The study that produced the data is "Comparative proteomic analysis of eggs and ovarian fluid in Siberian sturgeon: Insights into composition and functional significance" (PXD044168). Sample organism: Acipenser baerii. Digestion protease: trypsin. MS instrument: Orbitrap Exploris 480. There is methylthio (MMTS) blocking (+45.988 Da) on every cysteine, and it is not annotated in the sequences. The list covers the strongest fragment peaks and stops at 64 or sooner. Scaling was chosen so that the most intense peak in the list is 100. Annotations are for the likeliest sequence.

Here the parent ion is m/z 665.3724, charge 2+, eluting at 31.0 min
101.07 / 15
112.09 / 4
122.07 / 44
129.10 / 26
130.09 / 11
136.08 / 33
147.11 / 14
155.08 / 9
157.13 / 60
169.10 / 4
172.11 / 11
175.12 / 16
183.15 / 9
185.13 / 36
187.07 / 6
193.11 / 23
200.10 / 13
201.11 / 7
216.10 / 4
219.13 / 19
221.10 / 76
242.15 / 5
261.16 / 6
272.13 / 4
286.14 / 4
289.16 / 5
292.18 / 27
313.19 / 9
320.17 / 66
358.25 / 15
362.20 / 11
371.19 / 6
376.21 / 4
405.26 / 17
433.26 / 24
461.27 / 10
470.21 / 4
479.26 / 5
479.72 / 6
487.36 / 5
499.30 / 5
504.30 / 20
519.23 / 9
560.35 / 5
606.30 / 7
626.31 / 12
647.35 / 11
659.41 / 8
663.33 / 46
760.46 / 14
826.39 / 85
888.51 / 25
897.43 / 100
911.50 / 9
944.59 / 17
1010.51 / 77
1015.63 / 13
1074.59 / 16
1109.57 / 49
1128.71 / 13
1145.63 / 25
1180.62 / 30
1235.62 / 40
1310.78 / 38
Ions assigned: y1 = 147.11; a2 = 157.13; b2 = 185.13; y3 = 261.16; y4 = 362.20; b4 = 371.19; y5 = 461.27; y6 = 560.35; y7 = 659.41; y8 = 760.46; y10 = 888.51; y12 = 1074.59; y13 = 1145.63
Likeliest peptide: AIADAGATVVVTGGK - confident
Mods: none | Bonds covered: 11 of 14 | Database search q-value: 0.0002 | Protein match: T-complex protein 1 subunit theta (CCT8, A0AAD8G4Y2) | Precursor neutral mass: 1328.730 Da | Residues the ladder does not order: A1-I2, G6-A7